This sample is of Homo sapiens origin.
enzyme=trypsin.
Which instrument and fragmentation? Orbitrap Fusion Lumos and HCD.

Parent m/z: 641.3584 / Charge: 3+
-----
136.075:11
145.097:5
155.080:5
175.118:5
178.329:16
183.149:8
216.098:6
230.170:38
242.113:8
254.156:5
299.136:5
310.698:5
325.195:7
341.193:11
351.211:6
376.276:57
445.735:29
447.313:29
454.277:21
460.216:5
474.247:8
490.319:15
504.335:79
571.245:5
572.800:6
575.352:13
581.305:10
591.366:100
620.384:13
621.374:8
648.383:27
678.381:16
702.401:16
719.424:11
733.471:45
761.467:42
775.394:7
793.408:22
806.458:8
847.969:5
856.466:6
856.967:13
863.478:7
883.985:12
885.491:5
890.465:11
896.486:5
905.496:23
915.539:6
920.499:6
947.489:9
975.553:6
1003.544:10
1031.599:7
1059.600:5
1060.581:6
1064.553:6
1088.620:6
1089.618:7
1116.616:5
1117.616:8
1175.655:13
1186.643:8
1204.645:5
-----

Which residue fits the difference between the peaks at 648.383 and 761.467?
The two peaks differ by 113.084; this matches leucine or isoleucine (L/I), residue mass 113.084.

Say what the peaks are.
{"int. PG": 155.080, "a_2": 183.149, "int. SQ": 216.098, "whole tag": 230.170, "int. PGS": 242.113, "int. PGSG": 299.136, "int. PSR": 341.193, "y_5-H2O²⁺": 351.211, "y_1": 376.276, "y_2": 447.313, "b_4": 454.277, "y_3": 504.335, "y_11²⁺": 581.305, "y_4": 591.366, "a_6": 620.384, "b_6": 648.383, "y_5-NH3": 702.401, "y_5": 719.424, "a_7": 733.471, "b_7": 761.467, "y_6": 806.458, "y_16²⁺": 856.466, "y_7": 863.478, "y_17-NH3²⁺": 896.486, "b_9": 915.539, "y_8": 920.499, "a_11": 1031.599, "b_11": 1059.600, "y_10": 1064.553, "a_12": 1088.620, "a_12 isotope": 1089.618, "b_12": 1116.616}

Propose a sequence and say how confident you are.
LPSRPPLPGSGGSQSGAK[TMT6plex] (confidence 0.99)

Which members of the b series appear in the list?
b4, b6, b7, b9, b11 and b12.

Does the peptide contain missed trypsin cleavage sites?
Zero.

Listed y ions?
y1, y2, y3, y4, y5, y6, y7, y8, y10, y11 and y16.